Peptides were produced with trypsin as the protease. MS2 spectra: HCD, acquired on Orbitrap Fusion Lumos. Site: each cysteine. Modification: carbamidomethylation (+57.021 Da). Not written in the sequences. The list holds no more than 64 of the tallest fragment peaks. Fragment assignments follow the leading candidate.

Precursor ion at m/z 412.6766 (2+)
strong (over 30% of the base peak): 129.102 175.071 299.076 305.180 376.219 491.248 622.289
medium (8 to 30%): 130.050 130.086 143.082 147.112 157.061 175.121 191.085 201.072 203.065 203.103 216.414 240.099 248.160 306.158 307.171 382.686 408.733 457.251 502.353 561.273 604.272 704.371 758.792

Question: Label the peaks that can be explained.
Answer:
491.248  y5
175.071  a2
376.219  y4
622.289  y6
305.180  y3
129.102  y1-H2O
147.112  y1
203.065  b2
248.160  y2
130.086  y1-NH3
604.272  y6-H2O

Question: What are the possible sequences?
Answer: DSMDAGTK [0.99]